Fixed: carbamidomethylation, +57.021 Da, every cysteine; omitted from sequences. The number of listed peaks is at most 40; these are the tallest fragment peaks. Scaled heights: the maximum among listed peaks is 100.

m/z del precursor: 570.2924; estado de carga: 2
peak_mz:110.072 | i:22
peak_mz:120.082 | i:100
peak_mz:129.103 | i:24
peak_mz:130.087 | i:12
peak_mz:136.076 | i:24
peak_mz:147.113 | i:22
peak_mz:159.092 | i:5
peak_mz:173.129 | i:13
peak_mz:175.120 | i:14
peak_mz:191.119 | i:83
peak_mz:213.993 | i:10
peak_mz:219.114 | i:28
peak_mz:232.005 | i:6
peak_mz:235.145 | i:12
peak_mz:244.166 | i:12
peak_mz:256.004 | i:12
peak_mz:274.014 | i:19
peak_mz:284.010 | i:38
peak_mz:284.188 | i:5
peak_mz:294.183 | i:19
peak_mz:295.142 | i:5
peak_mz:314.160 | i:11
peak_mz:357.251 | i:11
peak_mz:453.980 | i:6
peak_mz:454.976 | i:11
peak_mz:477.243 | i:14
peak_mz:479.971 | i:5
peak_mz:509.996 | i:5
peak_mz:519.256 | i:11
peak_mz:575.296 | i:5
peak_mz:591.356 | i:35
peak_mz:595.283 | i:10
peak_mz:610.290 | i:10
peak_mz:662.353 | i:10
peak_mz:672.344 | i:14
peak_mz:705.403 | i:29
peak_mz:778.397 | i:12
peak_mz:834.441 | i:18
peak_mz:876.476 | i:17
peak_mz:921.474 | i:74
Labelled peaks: 120.082 = imm F, 129.103 = y1-H2O, 130.087 = y1-NH3, 147.113 = y1, 191.119 = a2, 219.114 = b2, 294.183 = y2, 591.356 = y5, 705.403 = y6, 834.441 = y7, 921.474 = y8
Best hit: AFSENPTVFK
Confidence: 0.99
Mods: none
Molecular formula: C53H78N12O16
Taxon: Homo sapiens
Neutral mass: 1138.570 Da
Residues the ladder does not order: A1-F2, P6-V8

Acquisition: The sample analysed here came from Homo sapiens. MS2 fragmentation method: HCD.